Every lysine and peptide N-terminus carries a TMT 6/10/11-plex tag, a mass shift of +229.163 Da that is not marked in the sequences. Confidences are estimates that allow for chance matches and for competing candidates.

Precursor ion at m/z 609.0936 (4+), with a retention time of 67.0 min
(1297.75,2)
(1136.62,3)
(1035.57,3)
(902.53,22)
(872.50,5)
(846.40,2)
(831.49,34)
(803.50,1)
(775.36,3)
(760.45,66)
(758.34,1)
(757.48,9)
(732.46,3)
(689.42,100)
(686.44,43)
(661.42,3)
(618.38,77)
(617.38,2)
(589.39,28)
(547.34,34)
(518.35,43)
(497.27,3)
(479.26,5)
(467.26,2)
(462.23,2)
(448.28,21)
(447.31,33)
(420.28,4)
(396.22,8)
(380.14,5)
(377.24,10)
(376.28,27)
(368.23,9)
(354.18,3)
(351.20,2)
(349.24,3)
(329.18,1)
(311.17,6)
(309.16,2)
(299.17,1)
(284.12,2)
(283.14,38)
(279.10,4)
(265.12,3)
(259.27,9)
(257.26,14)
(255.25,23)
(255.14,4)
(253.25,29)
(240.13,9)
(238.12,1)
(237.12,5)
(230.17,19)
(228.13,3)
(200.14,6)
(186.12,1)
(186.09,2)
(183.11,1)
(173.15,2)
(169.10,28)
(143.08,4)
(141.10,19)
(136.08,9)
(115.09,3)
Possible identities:
* FAVAAAAAPANITYDAPAAAK, 99%
Modifications: only the fixed ones
Monoisotopic mass: 2432.3469 Da
Error: -0.7 ppm
Backbone bonds with an ion: 17 of 20
From protein: 60S acidic ribosomal protein P0 (KIW84_021144, A0A9D4Y705)
Organism: Pisum sativum
Order not fixed by the main ion series: P9-I12
Identified fragments: 376.28 y1+, 447.31 y2+, 518.35 y3+, 589.39 y4+, 686.44 y5+, 757.48 y6+, 872.50 y7+, 1035.57 y8+, 1136.62 y9+, 377.24 b1+, 448.28 b2+, 547.34 b3+, 618.38 b4+, 689.42 b5+, 760.45 b6+, 831.49 b7+, 902.53 b8+, 1297.75 b12+, 349.24 a1+, 420.28 a2+, 661.42 a5+, 732.46 a6+, 803.50 a7+, 115.09 int AA-CO, 141.10 int AP-CO, 143.08 int AA, 169.10 int AP, 186.09 int AN, 200.14 int NI-CO, 228.13 int NI, 237.12 int TY-CO, 240.13 int AAP, 265.12 int TY, 279.10 int YD, 283.14 int PAN, 284.12 int DAP, 299.17 int ANI, 311.17 int AAAP, 329.18 int NIT, 354.18 int APAN, 380.14 int TYD, 396.22 int PANI, 497.27 int PANIT, 136.08 imm Y, 230.17 tag ion

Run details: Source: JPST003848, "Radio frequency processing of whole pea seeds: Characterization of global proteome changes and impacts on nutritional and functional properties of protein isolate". Source species: Lathyrus oleraceus subsp. oleraceus. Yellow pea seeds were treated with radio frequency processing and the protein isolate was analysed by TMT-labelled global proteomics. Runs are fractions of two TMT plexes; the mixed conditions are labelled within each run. Conditions of this sample: material: seed protein isolate. Enzymatic digestion was performed using trypsin. The instrument in this experiment was Q Exactive.